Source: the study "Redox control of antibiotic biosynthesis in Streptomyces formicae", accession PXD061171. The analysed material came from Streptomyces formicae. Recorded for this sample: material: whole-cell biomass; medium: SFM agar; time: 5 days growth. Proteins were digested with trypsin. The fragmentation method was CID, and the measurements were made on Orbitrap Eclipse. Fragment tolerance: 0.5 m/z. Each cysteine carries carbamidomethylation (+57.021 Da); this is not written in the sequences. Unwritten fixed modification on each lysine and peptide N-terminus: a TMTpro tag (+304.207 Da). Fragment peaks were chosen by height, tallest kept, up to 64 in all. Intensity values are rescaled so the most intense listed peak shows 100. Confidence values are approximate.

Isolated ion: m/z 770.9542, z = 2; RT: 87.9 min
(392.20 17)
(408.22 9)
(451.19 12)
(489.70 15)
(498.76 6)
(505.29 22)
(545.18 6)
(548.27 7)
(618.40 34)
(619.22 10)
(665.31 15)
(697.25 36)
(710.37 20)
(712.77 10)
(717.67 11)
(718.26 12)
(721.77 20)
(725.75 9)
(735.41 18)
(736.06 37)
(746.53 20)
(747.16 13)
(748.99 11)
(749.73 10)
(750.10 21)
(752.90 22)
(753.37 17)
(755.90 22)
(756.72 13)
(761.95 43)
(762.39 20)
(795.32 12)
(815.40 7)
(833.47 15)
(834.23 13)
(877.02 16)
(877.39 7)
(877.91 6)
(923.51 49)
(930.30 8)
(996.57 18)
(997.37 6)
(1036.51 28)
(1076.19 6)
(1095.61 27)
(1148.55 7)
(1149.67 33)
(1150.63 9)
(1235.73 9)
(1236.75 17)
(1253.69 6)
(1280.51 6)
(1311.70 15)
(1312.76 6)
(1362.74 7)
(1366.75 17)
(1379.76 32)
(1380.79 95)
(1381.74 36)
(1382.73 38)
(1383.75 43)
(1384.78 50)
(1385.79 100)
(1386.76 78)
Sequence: SLIQSYVSALR (confident, 99%)
Modifications: only the fixed ones
Protein match: Regulatory protein (KY5_0473c, A0A291Q180)
Protein positions: 87-97
Stretches of unproven order: S8-A9
Annotation: 545.18 (y5), 795.32 (y7), 923.51 (y8), 1036.51 (y9), 1149.67 (y10), 392.20 (b1), 505.29 (b2), 618.40 (b3), 746.53 (b4), 833.47 (b5), 996.57 (b6), 1095.61 (b7), 1253.69 (b9), 1366.75 (b10), 815.40 (b5-H2O), 1235.73 (b9-H2O), 1236.75 (b9-NH3), 761.95 (precursor-H2O++), 619.22 (b3 iso1), 997.37 (b6 iso1), 1150.63 (y10 iso1)